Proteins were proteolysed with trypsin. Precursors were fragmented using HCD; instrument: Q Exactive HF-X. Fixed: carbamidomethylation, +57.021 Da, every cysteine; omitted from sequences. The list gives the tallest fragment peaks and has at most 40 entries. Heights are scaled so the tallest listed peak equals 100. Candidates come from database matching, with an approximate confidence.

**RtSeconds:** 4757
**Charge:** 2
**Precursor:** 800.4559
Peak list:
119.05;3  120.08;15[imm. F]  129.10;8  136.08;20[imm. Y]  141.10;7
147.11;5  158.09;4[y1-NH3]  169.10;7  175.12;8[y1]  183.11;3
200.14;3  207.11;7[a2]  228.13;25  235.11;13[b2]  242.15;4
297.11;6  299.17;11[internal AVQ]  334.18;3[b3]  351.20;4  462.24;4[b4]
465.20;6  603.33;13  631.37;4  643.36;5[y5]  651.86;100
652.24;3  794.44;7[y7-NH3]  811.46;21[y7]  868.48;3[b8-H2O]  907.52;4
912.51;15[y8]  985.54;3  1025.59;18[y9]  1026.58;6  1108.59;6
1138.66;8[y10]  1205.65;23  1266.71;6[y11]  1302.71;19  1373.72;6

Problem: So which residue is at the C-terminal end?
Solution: R (arginine).

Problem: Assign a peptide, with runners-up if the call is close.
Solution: YAVQLLTPAHFLAR [firm]

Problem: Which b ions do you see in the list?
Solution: b2, b3 and b4.

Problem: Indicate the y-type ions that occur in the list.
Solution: y1, y5, y7, y8, y9, y10 and y11.

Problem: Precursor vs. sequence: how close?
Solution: Compared with the calculated m/z (800.4539), the error amounts to +2.5 ppm.